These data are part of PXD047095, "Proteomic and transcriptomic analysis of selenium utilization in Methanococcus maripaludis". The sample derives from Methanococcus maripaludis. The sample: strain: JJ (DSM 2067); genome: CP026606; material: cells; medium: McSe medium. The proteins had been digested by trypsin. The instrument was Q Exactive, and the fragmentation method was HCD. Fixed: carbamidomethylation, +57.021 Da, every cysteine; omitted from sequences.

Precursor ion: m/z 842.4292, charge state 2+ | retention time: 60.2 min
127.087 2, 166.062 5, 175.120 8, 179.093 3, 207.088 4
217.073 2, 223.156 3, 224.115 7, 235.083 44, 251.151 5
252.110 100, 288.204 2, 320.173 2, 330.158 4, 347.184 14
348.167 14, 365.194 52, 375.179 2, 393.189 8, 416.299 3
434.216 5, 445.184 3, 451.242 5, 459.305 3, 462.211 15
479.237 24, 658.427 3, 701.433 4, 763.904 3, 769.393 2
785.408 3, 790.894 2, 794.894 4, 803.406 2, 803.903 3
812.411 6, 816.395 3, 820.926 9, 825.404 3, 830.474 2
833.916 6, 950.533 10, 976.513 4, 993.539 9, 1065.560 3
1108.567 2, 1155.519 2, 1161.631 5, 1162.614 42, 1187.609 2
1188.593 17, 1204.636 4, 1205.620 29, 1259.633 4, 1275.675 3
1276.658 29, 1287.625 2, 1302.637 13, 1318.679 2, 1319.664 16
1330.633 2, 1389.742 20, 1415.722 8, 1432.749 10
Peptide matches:
* NHLNPNYE(+43.99)LEKLR, 0.60
Observed mass: 1682.844 Da
Fragment assignments:
175.120  y1
288.204  y2
416.299  y3
658.427  y5
1108.567  y8
1205.620  y9
1319.664  y10
1432.749  y11
785.408  y12++
252.110  b2
365.194  b3
479.237  b4
976.513  y7-H2O
1187.609  y9-H2O
1188.593  y9-NH3
1302.637  y10-NH3
1415.722  y11-NH3
235.083  b2-NH3
347.184  b3-H2O
348.167  b3-NH3
462.211  b4-NH3
224.115  a2
451.242  a4
833.916  prec-NH3++
223.156  internal HL-CO
251.151  internal HL